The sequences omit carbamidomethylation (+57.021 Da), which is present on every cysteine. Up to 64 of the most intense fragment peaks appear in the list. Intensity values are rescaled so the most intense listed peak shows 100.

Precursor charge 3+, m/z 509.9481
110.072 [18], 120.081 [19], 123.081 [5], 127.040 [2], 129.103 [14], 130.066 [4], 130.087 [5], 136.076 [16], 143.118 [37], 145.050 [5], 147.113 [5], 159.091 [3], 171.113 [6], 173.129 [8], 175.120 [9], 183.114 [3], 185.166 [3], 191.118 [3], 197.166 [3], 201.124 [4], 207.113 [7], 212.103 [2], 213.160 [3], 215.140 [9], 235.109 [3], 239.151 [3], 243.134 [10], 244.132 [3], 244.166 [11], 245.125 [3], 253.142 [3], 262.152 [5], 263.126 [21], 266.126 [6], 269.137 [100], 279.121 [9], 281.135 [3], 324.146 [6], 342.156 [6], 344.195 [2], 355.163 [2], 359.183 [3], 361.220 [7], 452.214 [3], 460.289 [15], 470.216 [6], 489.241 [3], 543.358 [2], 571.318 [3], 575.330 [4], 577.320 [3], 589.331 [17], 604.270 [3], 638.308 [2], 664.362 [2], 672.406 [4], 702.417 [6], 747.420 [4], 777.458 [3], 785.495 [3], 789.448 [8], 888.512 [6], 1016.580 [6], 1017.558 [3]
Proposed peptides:
1. GLGFHQVSLEVVRS, secure, 99%
Modified residues: none | Molecular formula: C68H110N20O20 | Error: +1.3 ppm | Matched intensity: 34% | Bonds covered: 10 of 13 | Species: Nitrospira moscoviensis | Neutral mass: 1526.822 Da
Fragment ions:
* 110.072 = immonium H
* 120.081 = immonium F
* 143.118 = a2
* 171.113 = b2
* 245.125 = y2-NH3
* 262.152 = y2
* 342.156 = internal GFH
* 344.195 = y3-NH3
* 361.220 = y3
* 460.289 = y4
* 470.216 = internal GFHQ
* 571.318 = y5-H2O
* 577.320 = y10 2+
* 589.331 = y5
* 702.417 = y6
* 789.448 = y7
* 888.512 = y8
* 1016.580 = y9

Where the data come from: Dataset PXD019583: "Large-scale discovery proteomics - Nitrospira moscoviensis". Source species: Nitrospira moscoviensis. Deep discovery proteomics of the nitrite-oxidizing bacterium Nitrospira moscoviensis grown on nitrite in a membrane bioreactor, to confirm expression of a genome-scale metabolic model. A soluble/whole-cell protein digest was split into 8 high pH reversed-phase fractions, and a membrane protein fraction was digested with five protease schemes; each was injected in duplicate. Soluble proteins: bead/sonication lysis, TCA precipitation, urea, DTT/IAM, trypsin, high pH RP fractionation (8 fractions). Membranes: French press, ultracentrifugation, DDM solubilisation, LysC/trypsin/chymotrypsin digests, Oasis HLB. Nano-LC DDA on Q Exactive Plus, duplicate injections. The digest was prepared with trypsin.